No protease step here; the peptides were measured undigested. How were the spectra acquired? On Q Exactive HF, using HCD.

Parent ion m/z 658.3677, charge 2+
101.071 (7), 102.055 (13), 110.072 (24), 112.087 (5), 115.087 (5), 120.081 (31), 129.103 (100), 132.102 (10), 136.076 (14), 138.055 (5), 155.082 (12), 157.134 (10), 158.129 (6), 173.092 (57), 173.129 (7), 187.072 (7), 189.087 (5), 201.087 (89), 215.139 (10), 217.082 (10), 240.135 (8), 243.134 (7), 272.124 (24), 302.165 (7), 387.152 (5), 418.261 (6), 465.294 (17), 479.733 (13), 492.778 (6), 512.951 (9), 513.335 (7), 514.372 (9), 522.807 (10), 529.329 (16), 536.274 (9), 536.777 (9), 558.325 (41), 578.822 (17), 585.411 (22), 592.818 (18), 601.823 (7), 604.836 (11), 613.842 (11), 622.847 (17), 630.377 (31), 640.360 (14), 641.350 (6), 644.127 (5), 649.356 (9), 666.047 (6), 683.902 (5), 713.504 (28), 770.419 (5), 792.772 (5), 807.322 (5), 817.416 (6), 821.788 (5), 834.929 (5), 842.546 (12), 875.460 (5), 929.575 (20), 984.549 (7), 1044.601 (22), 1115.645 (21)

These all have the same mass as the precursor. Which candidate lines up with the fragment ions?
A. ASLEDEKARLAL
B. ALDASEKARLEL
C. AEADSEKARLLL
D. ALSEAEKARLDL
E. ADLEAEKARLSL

Choose C, AEADSEKARLLL. The number of matched b and y ions is 3 for A, 3 for B, 18 for C, 3 for D and 4 for E.

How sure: secure
Annotation: 102.055 [E immonium], 112.087 [R-NH3 immonium], 132.102 [y1], 173.092 [a2], 187.072 [internal-AD], 189.087 [internal-SE-CO], 201.087 [b2], 217.082 [internal-SE], 272.124 [b3], 387.152 [b4], 465.294 [y8^2], 479.733 [b9^2], 514.372 [y4], 522.807 [y9^2], 536.274 [b10^2], 536.777 [b10^2 M+1], 558.325 [y10^2], 585.411 [y5], 592.818 [b11^2], 613.842 [y11-H2O^2], 622.847 [y11^2], 649.356 [prec-H2O^2], 713.504 [y6], 842.546 [y7], 929.575 [y8], 1044.601 [y9], 1115.645 [y10]